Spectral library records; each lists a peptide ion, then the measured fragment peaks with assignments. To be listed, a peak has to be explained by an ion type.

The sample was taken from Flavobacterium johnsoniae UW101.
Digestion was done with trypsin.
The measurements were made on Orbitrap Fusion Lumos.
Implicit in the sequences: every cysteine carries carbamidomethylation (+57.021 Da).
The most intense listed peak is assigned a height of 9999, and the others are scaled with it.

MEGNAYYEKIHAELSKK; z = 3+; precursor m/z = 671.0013
mz: 172.071, int: 1407 [int GN]
mz: 201.086, int: 1150 [int AE]
mz: 216.133, int: 1983 [int SK]
mz: 233.095, int: 9999 [a2]
mz: 243.108, int: 2688 [int GNA]
mz: 261.090, int: 6464 [b2]
mz: 275.207, int: 1398 [y2]
mz: 318.111, int: 1698 [b3]
mz: 362.239, int: 2175 [y3]
mz: 372.151, int: 1272 [int EGNA]
mz: 475.322, int: 1542 [y4]
mz: 604.365, int: 1880 [y5]
mz: 673.376, int: 2798 [y11(2+)]
mz: 675.401, int: 4221 [y6]
mz: 754.906, int: 3911 [y12(2+)]
mz: 790.425, int: 2320 [y13(2+)]
mz: 812.459, int: 6230 [y7]
mz: 867.443, int: 1731 [y15-17(2+)]
mz: 875.957, int: 7284 [y15(2+)]
mz: 925.543, int: 4043 [y8]
mz: 931.473, int: 1402 [y16-18(2+)]
mz: 931.972, int: 2472 [y16-17(2+)]
mz: 940.475, int: 4504 [y16(2+)]
mz: 1053.639, int: 2456 [y9]
mz: 1182.678, int: 2729 [y10]
mz: 1345.742, int: 3481 [y11]
mz: 1508.805, int: 1071 [y12]
Confidence: high, 99%

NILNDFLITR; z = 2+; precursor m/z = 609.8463
mz: 175.119, int: 616 [y1]
mz: 200.139, int: 9999 [a2]
mz: 228.135, int: 2138 [b2]
mz: 276.166, int: 827 [y2]
mz: 389.253, int: 778 [y3]
mz: 502.335, int: 627 [y4]
mz: 649.404, int: 2683 [y5]
mz: 764.428, int: 1665 [y6]
mz: 878.474, int: 5185 [y7]
mz: 991.559, int: 9110 [y8]
Confidence: high, 99%